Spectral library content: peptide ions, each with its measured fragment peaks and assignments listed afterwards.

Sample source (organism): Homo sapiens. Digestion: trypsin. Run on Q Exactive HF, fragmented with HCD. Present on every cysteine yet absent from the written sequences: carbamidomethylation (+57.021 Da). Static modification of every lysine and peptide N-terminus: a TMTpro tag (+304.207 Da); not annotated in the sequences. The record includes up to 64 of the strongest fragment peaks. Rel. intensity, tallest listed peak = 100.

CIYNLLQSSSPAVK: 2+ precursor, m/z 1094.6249
169.097 3 int. PA
179.170 5
230.171 17
233.180 21
303.267 3
305.215 18 cleaved tag
374.237 6
388.288 6
391.198 3 int. IYN
437.250 9 a1
450.318 4
451.320 100 y1
452.285 4
465.246 55 b1
484.765 3
487.320 5
550.336 15 a2
550.389 32 y2
578.330 42 b2
621.425 5 y3
695.368 3
713.399 9 a3
717.477 3
718.479 91 y4
741.394 36 b3
805.511 25 y5
827.443 7 a4
855.437 59 b4
892.545 19 y6
940.526 14 a5
968.522 67 b5
979.576 32 y7
1053.610 4 a6
1064.578 4 b6-NH3
1081.606 41 b6
1085.610 3 precursor-H2O²⁺
1086.107 8 precursor-NH3²⁺
1089.625 3 y8-H2O
1090.613 9 y8-NH3
1098.633 6
1107.634 21 y8
1209.667 25 b7
1220.719 17 y9
1278.682 3 b8-H2O
1296.698 8 b8
1321.754 3
1333.806 5 y10
1365.713 6 b9-H2O
1383.731 4 b9
1434.740 3
1442.766 3 a10
1447.844 5 y11
1452.748 9 b10-H2O
1470.756 8 b10
1493.801 5
1610.907 5 y12
1638.854 4 b12
1737.917 6 b13
2011.065 3
2016.082 3
2027.097 12
2028.089 21
2033.109 9
2034.109 16
Probability: 99%

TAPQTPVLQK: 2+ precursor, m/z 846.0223
179.170 6
197.129 4 int. PV
226.119 8 int. PQ
230.171 13
232.178 3
233.181 26
251.204 4
305.215 23 cleaved tag
309.156 3 int. PQT-H2O
310.213 3 int. PVL
327.167 11 int. PQT
362.237 8
362.273 3
376.252 3
378.268 7 a1
388.253 6
388.289 8
406.263 68 b1
433.274 7
438.272 3 int. PVLQ
449.305 16 a2
451.321 52 y1
459.290 15 b2-H2O
477.300 100 b2
523.289 4 int. PQTPV
561.370 3 y2-H2O
562.353 9 y2-NH3
574.354 3 b3
579.380 36 y2
636.372 4 int. PQTPVL
674.417 6 a4
692.464 42 y3
702.412 28 b4
727.449 8
734.468 3
759.438 5
759.465 5
764.432 4
775.465 10 a5
785.448 7 b5-H2O
791.532 5 y4
803.460 40 b5
837.019 6 precursor-H2O²⁺
837.518 8 precursor-H2O²⁺ isotope
888.586 79 y5
971.586 5 a7
982.573 3
989.634 19 y6
999.582 19 b7
1053.610 8
1112.665 14 b8
1196.736 3 y8-H2O
1197.728 3 y8-NH3
1214.746 45 y8
1240.728 7 b9
1285.783 10 y9
1386.837 3
1458.865 5
1511.886 3
1512.884 8
1529.902 43
1530.903 56
1535.921 15
1536.922 19
Probability: 99%

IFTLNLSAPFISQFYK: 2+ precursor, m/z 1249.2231
179.170 3
217.134 7 int. PF-CO
230.171 17
232.177 6
233.181 12
245.129 11 int. PF
304.230 3
305.215 32 cleaved tag
358.213 8 int. PFI
363.167 4 int. SQF
388.288 6
390.304 41 a1
417.296 4
418.299 100 b1
445.244 3 int. PFIS
451.320 59 y1
476.250 3 int. FTLN
537.374 7 a2
565.368 44 b2
573.305 5 int. PFISQ
589.339 3
614.384 48 y2
622.383 5
638.419 7 a3
648.405 9 b3-H2O
666.416 52 b3
720.373 4 int. PFISQF
735.473 3
751.505 8 a4
761.447 37 y3
779.500 31 b4
865.549 8 a5
871.500 3 y4-H2O
872.488 6 y4-NH3
889.512 15 y4
892.539 3
893.543 66 b5
962.635 3
976.544 47 y5
978.635 8 a6
1006.628 43 b6
1065.660 5 a7
1075.650 18 b7-H2O
1089.628 13 y6
1093.660 33 b7
1104.589 3
1136.704 4 a8
1146.687 30 b8-H2O
1164.697 26 b8
1173.615 6
1178.635 4
1236.695 3 y7
1240.715 4 precursor-NH3²⁺
1315.742 3 y8-H2O
1316.727 4 y8-NH3
1333.749 60 y8
1404.789 12 y9
1408.818 5 b10
1491.819 15 y10
1521.906 3 b11
1604.908 5 y11
1718.946 5 y12
2337.304 6
2342.334 3
Probability: 99%

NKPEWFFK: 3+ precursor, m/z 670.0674
110.072 11
120.081 13 immonium F
173.150 14
207.112 12
212.961 49
227.103 17
230.170 81
232.177 11
233.181 49
303.276 11
305.215 67 cleaved tag
388.288 58
412.287 32
419.258 56 b1
426.284 35 b2²⁺
436.284 22
438.250 11
443.270 12
451.321 93 y1
539.332 41 b4²⁺
598.389 100 y2
618.875 10
632.371 14 b5²⁺
690.421 12
691.423 20
692.416 11
696.443 43
705.904 20 b6²⁺
745.458 65 y3
823.564 11 a2
851.558 32 b2
889.013 10
890.018 10
917.519 11
918.526 14
922.537 12
924.530 38
927.041 71
931.537 39 y4
1002.519 15
1003.516 16
1060.586 11 y5
1077.652 16 b4
1108.618 14
1157.633 82 y6
1179.665 10
1227.693 10
1255.681 11
1256.687 16
1402.754 10
1403.759 11
1429.796 11
1542.831 10
1549.846 10
1624.900 13
1670.887 12
1680.927 12
1681.931 18
1685.910 28
1687.914 38
1695.944 12
1696.944 17
1697.953 94
1699.951 65
Probability: 99%

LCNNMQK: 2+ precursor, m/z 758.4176
173.150 9
179.170 10
230.170 39
233.181 38
275.082 4
305.215 52 cleaved tag
376.252 4
388.288 15
389.124 5 int. CNN
390.304 31 a1
418.299 65 b1
451.320 68 y1
550.333 8 a2
561.370 6 y2-H2O
562.353 10 y2-NH3
577.328 5
578.330 21 b2
579.379 28 y2
662.418 6
664.378 4 a3
690.411 5
692.371 19 b3
709.404 4
710.421 23 y3
726.452 22
749.904 22 precursor-NH3²⁺
778.425 6 a4
790.480 5
806.417 37 b4
824.464 15 y4
909.463 11 a5
921.481 4 y5-NH3
937.462 26 b5
938.492 10
939.516 4
944.414 4
954.483 6
1037.521 6 a6
1065.514 27 b6
1081.510 5 y6-NH3
1083.527 9
1098.537 27 y6
1122.517 5
1131.554 4
1132.547 5
1193.555 4
1194.569 5
1205.600 6
1211.618 13
1283.651 9
1286.662 8
1291.759 6
1295.773 5
1296.781 6
1320.651 4
1326.659 5
1337.668 21
1338.669 21
1342.711 4
1343.688 20
1354.692 85
1355.691 100
1360.712 83
1361.713 92
Probability: 99%